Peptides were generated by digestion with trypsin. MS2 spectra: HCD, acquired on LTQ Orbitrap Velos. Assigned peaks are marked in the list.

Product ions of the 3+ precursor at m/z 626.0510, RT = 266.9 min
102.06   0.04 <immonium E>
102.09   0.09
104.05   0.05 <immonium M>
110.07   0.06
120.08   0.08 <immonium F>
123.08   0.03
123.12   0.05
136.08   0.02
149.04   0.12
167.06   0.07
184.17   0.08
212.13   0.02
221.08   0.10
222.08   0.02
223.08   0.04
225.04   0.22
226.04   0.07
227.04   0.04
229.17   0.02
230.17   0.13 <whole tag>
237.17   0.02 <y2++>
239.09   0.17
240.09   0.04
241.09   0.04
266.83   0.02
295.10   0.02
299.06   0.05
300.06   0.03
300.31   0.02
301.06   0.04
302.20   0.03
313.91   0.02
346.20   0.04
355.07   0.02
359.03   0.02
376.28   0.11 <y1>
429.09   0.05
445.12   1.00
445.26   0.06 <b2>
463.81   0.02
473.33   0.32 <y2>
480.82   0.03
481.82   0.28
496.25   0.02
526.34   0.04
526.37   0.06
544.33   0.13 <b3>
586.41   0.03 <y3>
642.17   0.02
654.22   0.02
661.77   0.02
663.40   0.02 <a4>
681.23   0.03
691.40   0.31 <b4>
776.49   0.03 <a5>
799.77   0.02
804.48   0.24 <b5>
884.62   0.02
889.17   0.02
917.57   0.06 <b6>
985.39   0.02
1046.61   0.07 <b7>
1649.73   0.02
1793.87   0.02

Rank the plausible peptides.
1) (+229.16)-NTVFLIEMLLPK(+229.16) [0.99]

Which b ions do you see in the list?
b2, b3, b4, b5, b6 and b7.

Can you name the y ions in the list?
y1, y2 and y3.

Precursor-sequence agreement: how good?
Calculation gives m/z 626.0509, hence an error of +0.1 ppm.

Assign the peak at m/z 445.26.
The ion at m/z 445.26 is b2, corresponding to the first 2 residues (NT), charge 1+.